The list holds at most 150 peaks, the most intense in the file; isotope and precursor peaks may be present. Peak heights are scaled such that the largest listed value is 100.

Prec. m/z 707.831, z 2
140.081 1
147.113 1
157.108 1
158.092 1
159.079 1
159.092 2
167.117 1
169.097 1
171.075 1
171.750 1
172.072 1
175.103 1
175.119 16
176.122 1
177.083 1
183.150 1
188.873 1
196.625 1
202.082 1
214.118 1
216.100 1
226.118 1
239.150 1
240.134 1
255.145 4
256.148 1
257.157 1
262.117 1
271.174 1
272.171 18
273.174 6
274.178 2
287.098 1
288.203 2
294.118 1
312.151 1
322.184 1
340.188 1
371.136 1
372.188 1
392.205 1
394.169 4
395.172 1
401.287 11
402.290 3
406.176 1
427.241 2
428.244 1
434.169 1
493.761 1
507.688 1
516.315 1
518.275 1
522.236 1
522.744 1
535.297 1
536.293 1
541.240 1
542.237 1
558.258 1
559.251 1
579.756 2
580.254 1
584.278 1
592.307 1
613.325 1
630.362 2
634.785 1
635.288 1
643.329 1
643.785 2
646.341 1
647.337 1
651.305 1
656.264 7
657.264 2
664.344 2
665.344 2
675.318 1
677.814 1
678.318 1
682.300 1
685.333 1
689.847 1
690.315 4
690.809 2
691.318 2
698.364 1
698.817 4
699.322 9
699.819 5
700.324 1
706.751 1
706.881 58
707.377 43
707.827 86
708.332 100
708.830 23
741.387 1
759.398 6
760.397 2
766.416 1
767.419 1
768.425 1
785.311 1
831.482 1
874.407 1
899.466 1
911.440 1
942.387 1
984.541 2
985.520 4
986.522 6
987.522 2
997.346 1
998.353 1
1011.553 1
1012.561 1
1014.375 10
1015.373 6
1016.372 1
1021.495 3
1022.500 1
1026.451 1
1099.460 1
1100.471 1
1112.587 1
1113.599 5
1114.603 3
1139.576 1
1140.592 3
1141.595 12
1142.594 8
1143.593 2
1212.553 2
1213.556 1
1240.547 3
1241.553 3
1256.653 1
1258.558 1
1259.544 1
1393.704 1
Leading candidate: KQDFDENDILR + a sodium ion in place of a proton (+21.982 Da) (site open)
Confidence: probable, 90%
Measured neutral mass: 1413.647 Da
Peaks accounted for: 175.119 is y1 | 401.287 is y3 | 1014.375 is b8 | 699.322 is precursor-NH3++ | 656.264 is b5 | 1015.373 is b8 M+1 | 759.398 is y6 | 699.819 is precursor-NH3++ M+1 | 394.169 is b3 | 1241.553 is b10 M+1 | 1021.495 is y8 | 1240.547 is b10 | 402.290 is y3 M+1 | 657.264 is b5 M+1 | 630.362 is y5 | 1212.553 is a10 | 760.397 is y6 M+1 | 643.785 is y10++ | 288.203 is y2 | 579.756 is y9++ | 700.324 is precursor-NH3++ M+2 | 1016.372 is b8 M+2 | 1022.500 is y8 M+1 | 1213.556 is a10 M+1 | 580.254 is y9++ M+1 | 158.092 is y1-NH3 | 785.311 is b6 | 613.325 is y5-NH3 | 507.688 is b8++ | 741.387 is y6-H2O | 176.122 is y1 M+1 | 395.172 is b3 M+1 | 997.346 is b8-NH3 | 516.315 is y4 | 257.157 is b2 | 157.108 is y1-H2O | 240.134 is b2-NH3 | 634.785 is y10-H2O++ | 271.174 is y2-NH3 | 998.353 is b8-NH3 M+1 | 239.150 is b2-H2O | 635.288 is y10-H2O++ M+1 | 541.240 is b4

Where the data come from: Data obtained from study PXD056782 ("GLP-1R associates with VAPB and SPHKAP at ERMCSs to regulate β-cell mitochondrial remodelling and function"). This one is from Rattus norvegicus. Digestion of the proteins employed trypsin. Spectra were acquired by HCD fragmentation; the instrument was Q Exactive.